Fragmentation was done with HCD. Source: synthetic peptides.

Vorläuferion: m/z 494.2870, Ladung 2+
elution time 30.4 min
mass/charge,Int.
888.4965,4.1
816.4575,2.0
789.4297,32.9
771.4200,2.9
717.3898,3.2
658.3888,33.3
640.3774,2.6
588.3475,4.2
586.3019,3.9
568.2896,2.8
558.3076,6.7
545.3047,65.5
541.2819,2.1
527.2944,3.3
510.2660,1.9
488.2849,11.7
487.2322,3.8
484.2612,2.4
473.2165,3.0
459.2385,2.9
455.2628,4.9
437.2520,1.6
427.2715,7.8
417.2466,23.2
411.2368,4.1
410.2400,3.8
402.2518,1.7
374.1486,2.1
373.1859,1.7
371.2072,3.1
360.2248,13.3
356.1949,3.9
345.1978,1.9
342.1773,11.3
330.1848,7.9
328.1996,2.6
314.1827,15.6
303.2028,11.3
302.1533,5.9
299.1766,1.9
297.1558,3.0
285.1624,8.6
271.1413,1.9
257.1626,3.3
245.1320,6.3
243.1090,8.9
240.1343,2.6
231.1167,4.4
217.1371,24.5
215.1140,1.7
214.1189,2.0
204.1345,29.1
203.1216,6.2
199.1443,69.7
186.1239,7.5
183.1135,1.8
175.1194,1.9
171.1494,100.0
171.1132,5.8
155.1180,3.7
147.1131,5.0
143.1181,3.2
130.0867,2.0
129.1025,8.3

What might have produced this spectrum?
VVMLGAGGVGK 0.99

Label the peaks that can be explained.
- 129.10: y1-18
- 130.09: y1-17
- 143.12: internal-LG-28
- 147.11: y1
- 171.11: internal-LG
- 171.15: a2
- 186.12: y2-18
- 199.14: b2
- 203.12: internal-VM-28
- 204.13: y2
- 214.12: internal-GGV
- 217.14: internal-ML-28
- 231.12: internal-VM
- 243.11: internal-GAGG
- 245.13: internal-ML
- 271.14: internal-GGVG
- 302.15: internal-MLG
- 303.20: y3
- 330.18: b3
- 360.22: y4
- 417.25: y5
- 488.28: y6
- 545.30: y7
- 658.39: y8
- 789.43: y9
- 888.50: y10

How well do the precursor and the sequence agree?
The calculated m/z comes out at 494.2864, for an error of +1.2 ppm.

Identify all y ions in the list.
y1, y2, y3, y4, y5, y6, y7, y8, y9 and y10.

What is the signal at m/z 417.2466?
That peak, m/z 417.2466, is y5: the last 5 residues (GGVGK), charge 1+.